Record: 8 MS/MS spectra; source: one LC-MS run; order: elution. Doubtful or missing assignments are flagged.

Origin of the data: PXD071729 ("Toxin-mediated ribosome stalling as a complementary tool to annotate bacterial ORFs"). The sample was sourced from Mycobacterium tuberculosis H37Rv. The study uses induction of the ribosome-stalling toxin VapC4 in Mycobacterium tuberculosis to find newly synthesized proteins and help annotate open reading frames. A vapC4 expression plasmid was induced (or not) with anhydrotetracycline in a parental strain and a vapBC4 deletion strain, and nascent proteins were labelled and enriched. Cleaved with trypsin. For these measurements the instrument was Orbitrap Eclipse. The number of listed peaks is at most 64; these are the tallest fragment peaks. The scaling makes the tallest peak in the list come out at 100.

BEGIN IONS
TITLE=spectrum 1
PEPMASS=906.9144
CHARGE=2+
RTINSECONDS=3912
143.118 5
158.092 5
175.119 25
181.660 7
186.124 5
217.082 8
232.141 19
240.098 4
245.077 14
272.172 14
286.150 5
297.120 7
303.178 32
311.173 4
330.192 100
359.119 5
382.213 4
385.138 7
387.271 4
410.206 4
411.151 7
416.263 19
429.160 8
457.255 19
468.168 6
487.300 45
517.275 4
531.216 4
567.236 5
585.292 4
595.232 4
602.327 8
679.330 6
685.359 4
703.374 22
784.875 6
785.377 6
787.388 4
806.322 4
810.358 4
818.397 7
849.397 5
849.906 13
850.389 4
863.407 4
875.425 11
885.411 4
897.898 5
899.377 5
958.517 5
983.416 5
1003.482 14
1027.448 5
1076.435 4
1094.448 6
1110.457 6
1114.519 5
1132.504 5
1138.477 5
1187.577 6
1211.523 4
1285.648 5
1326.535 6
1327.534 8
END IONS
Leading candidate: no reliable match

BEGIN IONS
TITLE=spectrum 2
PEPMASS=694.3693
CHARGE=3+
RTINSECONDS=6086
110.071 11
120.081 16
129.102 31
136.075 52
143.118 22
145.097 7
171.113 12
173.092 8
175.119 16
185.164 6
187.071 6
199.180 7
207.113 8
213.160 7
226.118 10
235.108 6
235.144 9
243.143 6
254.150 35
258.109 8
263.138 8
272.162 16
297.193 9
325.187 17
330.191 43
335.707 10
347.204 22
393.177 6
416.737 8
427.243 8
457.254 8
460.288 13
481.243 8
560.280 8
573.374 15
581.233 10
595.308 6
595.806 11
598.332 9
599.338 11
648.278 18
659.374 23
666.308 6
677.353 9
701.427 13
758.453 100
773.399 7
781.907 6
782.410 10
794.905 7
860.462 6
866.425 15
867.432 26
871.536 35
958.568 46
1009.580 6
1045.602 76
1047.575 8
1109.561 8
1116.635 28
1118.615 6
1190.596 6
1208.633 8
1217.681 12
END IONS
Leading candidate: none found

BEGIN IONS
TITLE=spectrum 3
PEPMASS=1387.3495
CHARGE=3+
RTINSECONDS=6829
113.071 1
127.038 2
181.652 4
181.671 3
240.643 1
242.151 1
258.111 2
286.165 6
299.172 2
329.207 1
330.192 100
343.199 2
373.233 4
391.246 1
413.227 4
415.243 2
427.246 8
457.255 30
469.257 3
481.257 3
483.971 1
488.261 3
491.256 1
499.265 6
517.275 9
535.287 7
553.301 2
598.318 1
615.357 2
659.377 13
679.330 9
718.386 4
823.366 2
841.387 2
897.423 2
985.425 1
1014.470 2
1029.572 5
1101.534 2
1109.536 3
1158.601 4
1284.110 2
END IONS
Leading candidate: AEGLQVSLVNSNPATIMTDPEFADHTYVEPITPAFVER as its M+1 isotope (possible, 55%)
Fragment ions:
* 1029.572 = y9
* 718.386 = y6
* 1158.601 = y10
* 1109.536 = y19++
* 258.111 = b3
* 598.318 = b6

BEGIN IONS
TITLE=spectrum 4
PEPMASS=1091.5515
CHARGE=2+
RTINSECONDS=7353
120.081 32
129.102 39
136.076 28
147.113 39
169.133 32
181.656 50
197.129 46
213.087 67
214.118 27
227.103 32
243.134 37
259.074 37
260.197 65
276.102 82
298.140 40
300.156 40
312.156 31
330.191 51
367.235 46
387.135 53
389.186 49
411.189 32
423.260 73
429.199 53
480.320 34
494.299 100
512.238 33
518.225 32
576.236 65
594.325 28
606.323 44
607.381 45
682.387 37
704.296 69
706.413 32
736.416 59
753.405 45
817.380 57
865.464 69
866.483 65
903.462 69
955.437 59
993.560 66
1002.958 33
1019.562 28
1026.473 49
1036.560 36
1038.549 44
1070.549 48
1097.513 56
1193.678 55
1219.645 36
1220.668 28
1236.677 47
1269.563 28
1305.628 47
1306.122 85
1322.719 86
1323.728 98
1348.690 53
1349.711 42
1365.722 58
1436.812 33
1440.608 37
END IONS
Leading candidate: ADLEM[+15.9949]QIESLK[+43.0058]EELAYLK (probable, 85%)
Intensity explained: 38%
Fragment ions:
* 494.299 = y4
* 423.260 = y3
* 704.296 = b6
* 865.464 = y7
* 260.197 = y2
* 576.236 = b5
* 736.416 = y6
* 1365.722 = y11
* 817.380 = b7
* 429.199 = b4
* 1348.690 = y11-NH3
* 389.186 = M[+15.9949]QI internal
* 1236.677 = y10
* 607.381 = y5
* 300.156 = b3
* 129.102 = y1-H2O
* 147.113 = y1
* 1036.560 = y8
* 1219.645 = y10-NH3
* 512.238 = b5-CH4SO
* 411.189 = b4-H2O
* 518.225 = LEM[+15.9949]Q internal
* 136.076 = imm. Y

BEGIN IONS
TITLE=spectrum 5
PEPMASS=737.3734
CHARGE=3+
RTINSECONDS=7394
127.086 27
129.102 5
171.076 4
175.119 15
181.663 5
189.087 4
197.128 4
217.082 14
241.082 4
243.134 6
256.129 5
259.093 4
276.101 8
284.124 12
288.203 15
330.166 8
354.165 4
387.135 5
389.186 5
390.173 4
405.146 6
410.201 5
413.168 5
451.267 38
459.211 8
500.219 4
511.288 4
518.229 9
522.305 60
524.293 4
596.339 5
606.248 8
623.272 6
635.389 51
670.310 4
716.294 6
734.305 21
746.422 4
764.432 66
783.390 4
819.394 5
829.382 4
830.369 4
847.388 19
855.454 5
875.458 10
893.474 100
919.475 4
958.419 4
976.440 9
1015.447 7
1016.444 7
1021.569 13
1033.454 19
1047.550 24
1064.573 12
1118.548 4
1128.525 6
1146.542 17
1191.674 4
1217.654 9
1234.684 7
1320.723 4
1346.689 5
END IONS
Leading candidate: TDLEM[+15.9949]QIEGLK[+43.0058]EELAYLR (probable, 90%)
Intensity explained: 84%
Fragment ions:
* 893.474 = y7
* 764.432 = y6
* 522.305 = y4
* 635.389 = y5
* 451.267 = y3
* 1047.550 = y8-NH3
* 734.305 = b6
* 1033.454 = b9
* 847.388 = b7
* 1146.542 = b10
* 288.203 = y2
* 175.119 = y1
* 217.082 = b2
* 1064.573 = y8
* 875.458 = y7-H2O
* 1217.654 = y10-NH3
* 976.440 = b8
* 518.229 = LEM[+15.9949]Q internal
* 459.211 = b4
* 606.248 = b5
* 276.101 = M[+15.9949]Q internal
* 330.166 = b3
* 1016.444 = b9-H2O M+1
* 1015.447 = b9-H2O
* 1234.684 = y10
* 243.134 = LE internal
* 716.294 = b6-H2O
* 405.146 = EM[+15.9949]Q internal
* 1128.525 = b10-H2O
* 389.186 = M[+15.9949]QI internal
* 1346.689 = y11-NH3
* 387.135 = EM[+15.9949]Q-H2O internal
* 819.394 = a7
* 746.422 = y6-H2O
* 830.369 = b7-NH3
* 390.173 = LEM[+15.9949] internal
* 783.390 = b7-CH4SO
* 958.419 = b8-H2O
* 670.310 = b6-CH4SO
* 189.087 = a2
* 829.382 = b7-H2O
* 241.082 = EE-H2O internal
* 1118.548 = a10
* 259.093 = EE internal

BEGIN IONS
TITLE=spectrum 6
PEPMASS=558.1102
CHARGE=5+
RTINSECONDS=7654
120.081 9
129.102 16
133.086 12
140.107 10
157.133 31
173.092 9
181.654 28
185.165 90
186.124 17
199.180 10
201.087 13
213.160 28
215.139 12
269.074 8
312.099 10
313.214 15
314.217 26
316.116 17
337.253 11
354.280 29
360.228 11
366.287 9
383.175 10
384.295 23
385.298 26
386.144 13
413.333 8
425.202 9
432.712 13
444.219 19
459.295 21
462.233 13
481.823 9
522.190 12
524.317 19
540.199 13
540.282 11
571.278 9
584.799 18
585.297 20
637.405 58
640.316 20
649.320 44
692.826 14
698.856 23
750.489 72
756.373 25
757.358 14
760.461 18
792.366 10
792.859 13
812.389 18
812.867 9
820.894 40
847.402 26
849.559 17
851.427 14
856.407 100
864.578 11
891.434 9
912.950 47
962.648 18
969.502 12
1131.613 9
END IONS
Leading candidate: VIGAGKPLLIIAEDVEGEALSTLVVNK with a calcium ion in place of two protons (+37.947 Da) (unlocalised) (possible, 40%)
Fragment ions:
* 856.407 = y16++
* 185.165 = a2
* 912.950 = y17++
* 649.320 = y12++
* 820.894 = y15++
* 213.160 = b2
* 847.402 = y16-H2O++
* 756.373 = y14++
* 698.856 = y13++
* 459.295 = y4
* 585.297 = y11++ M+1
* 640.316 = y12-H2O++
* 812.389 = y15-NH3++
* 584.799 = y11++
* 962.648 = b10
* 760.461 = y7
* 849.559 = b9
* 186.124 = GK internal
* 316.116 = AED internal
* 129.102 = y1-H2O
* 201.087 = AE internal
* 969.502 = y18++
* 215.139 = TL internal
* 360.228 = y3
* 481.823 = b10++
* 173.092 = AE-CO internal

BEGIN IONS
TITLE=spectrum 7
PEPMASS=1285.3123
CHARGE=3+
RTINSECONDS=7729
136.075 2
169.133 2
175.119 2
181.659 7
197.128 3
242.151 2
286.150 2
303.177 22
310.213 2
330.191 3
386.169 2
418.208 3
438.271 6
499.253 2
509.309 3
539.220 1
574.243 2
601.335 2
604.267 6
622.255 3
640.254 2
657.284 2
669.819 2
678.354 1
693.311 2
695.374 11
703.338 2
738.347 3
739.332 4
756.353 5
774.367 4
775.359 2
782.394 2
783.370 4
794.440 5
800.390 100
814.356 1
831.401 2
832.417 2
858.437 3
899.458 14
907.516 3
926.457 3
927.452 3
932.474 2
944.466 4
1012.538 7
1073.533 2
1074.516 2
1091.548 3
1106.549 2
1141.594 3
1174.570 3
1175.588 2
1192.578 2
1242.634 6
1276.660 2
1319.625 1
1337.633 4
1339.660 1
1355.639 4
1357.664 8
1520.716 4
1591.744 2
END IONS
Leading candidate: QGSEATTVGLFTYPVLQAADVLAYDTELVPVGEDQR as its M+1 isotope (confident, 99%)
Intensity explained: 80%
Fragment ions:
* 800.390 = y7
* 303.177 = y2
* 899.458 = y8
* 1357.664 = y12
* 1012.538 = y9
* 604.267 = y5
* 1242.634 = y11
* 438.271 = PVLQ internal
* 756.353 = b8-H2O
* 783.370 = y7-NH3
* 1337.633 = b13-H2O
* 944.466 = b10
* 774.367 = b8
* 1520.716 = y13
* 1355.639 = b13
* 1174.570 = b12-H2O
* 927.452 = b10-NH3
* 197.128 = PV internal
* 1141.594 = y10
* 418.208 = y3
* 1091.548 = b11
* 926.457 = b10-H2O
* 509.309 = PVLQA internal
* 175.119 = y1
* 169.133 = PV-CO internal
* 831.401 = b9
* 574.243 = b6
* 136.075 = imm. Y
* 286.150 = y2-NH3
* 1074.516 = b11-NH3
* 1073.533 = b11-H2O
* 310.213 = PVL internal
* 242.151 = LQ internal
* 1591.744 = y14
* 703.338 = y6
* 657.284 = b7-H2O
* 782.394 = y7-H2O
* 386.169 = QAAD internal
* 1192.578 = b12
* 1339.660 = y12-H2O
* 814.356 = b9-NH3

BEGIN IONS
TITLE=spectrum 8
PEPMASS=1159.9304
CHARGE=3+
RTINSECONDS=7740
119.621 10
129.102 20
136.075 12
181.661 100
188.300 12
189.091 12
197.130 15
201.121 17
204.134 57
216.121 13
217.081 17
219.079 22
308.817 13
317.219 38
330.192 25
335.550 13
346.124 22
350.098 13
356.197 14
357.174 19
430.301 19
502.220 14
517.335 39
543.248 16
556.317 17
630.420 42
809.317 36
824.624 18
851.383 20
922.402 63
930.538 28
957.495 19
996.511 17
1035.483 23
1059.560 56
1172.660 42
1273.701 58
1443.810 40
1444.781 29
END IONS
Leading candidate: AM[+15.9949]LQDM[+31.9898]AILTGGQVISEEVGLTLENADLSLLGK (unlikely, 35%)
Fragment ions:
* 922.402 = b8
* 1273.701 = y12
* 204.134 = y2
* 1059.560 = y10
* 1172.660 = y11
* 630.420 = y6
* 1443.810 = y14
* 517.335 = y5
* 317.219 = y3
* 809.317 = b7
* 930.538 = y9
* 1035.483 = b9
* 346.124 = SEE internal
* 219.079 = b2
* 129.102 = y1-H2O
* 430.301 = y4
* 357.174 = LQD internal
* 201.121 = IS internal
* 217.081 = SE internal